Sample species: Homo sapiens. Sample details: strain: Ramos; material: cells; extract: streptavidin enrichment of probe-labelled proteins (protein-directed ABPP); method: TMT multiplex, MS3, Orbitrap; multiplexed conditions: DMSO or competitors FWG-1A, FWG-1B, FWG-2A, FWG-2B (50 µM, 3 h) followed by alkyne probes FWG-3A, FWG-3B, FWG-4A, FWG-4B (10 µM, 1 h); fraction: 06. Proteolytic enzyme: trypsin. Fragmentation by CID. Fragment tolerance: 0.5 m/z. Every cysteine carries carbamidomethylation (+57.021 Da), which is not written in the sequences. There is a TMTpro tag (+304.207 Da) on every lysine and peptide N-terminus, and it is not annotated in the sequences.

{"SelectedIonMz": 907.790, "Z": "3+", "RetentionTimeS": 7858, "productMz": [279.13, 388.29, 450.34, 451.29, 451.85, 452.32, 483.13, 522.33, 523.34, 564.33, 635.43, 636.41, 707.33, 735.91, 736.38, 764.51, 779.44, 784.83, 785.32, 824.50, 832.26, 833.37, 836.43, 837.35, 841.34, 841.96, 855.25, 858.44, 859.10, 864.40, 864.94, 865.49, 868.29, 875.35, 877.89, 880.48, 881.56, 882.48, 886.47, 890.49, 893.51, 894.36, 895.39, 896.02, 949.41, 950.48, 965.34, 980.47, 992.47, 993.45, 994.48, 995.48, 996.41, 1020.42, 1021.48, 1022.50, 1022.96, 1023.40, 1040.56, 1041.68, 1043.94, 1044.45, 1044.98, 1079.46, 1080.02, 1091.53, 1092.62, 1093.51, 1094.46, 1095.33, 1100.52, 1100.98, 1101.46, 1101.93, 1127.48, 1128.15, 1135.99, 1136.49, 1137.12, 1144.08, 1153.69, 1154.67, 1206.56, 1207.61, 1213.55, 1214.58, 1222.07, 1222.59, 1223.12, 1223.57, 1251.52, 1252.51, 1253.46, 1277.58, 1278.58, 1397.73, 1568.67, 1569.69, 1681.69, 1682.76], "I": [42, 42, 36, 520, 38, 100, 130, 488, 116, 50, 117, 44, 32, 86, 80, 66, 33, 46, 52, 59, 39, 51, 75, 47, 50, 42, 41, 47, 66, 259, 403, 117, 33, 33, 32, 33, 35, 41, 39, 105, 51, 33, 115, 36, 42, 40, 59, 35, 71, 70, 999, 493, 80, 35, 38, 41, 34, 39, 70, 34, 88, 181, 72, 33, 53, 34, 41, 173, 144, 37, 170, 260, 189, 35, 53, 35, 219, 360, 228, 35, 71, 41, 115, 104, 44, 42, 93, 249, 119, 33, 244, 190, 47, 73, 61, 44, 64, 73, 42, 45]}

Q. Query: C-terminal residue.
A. K = lysine.

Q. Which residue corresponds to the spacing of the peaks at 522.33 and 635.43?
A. The step is 113.10; leucine or isoleucine (L/I) has residue mass 113.08 and matches it.

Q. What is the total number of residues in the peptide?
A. The peptide is 19 residues long.

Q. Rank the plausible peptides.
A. GTSDDDVPCPGYLFEEIAK
Chance of being right: 0.99

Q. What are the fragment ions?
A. 451.29 (y1), 522.33 (y2), 523.34 (y2+i), 635.43 (y3), 636.41 (y3+i), 735.91 (y10^2), 764.51 (y4), 784.83 (b12^2), 841.34 (b13^2), 864.94 (y12^2), 893.51 (y5), 894.36 (y5+i), 895.39 (b6), 994.48 (b7), 995.48 (b7+i), 1040.56 (y6), 1041.68 (y6+i), 1044.45 (b16^2), 1091.53 (b8), 1100.98 (b17^2), 1136.49 (b18^2), 1153.69 (y7), 1154.67 (y7+i), 1251.52 (b9), 1252.51 (b9+i), 1568.67 (b12), 1569.69 (b12+i), 1681.69 (b13), 1682.76 (b13+i)

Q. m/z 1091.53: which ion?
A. m/z 1091.53 corresponds to b8, i.e. the first 8 residues (GTSDDDVP), charge 1+.

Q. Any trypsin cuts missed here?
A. Zero missed sites.

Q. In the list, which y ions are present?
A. y1, y2, y3, y4, y5, y6, y7, y10 and y12.